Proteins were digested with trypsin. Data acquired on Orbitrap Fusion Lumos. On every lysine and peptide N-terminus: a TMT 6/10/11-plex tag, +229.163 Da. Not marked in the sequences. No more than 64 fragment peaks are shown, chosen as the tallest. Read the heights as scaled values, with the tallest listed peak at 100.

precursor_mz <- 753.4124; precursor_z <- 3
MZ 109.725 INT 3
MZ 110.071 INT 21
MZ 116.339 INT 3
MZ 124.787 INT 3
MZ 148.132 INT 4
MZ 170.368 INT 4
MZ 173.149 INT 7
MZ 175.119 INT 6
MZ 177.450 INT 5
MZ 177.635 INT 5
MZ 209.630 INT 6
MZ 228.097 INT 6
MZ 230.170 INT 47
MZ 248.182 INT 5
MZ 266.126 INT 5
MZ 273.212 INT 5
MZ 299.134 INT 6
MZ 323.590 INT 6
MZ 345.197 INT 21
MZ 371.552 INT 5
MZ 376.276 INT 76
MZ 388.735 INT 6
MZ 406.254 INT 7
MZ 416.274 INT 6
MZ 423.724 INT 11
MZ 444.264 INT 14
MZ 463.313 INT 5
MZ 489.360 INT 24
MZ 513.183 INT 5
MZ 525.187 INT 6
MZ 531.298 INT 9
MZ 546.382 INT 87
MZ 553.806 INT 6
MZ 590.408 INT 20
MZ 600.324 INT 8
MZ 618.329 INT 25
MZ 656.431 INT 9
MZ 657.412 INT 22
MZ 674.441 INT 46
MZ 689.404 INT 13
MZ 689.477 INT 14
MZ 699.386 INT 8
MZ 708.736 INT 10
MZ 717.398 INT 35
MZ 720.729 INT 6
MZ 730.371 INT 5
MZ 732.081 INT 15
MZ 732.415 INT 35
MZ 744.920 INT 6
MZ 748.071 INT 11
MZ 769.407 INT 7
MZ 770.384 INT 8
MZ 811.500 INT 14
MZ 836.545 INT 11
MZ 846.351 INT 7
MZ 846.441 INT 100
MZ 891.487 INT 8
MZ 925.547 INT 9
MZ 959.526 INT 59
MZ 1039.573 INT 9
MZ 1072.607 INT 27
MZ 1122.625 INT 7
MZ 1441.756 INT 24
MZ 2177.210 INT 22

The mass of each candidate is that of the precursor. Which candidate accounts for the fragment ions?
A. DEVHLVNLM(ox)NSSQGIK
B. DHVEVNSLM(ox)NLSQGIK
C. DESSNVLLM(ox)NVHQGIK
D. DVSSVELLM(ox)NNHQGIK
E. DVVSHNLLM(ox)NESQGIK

Which one? D, DVSSVELLM(ox)NNHQGIK.

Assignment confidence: very strong
Annotation:
immonium H 110.071
whole tag 230.170
int. HQ 266.126
b1 345.197
y1 376.276
y5++ 406.254
a2 416.274
b2 444.264
y2 489.360
b3 531.298
y3 546.382
b4-H2O 600.324
b4 618.329
y4-H2O 656.431
y4-NH3 657.412
y4 674.441
a5 689.404
b5-H2O 699.386
b5 717.398
precursor-CH4SO+++ 732.081
precursor-CH4SO+++ isotope 732.415
y5 811.500
b6 846.441
y6 925.547
b7 959.526
b8 1072.607
y8-CH4SO 1122.625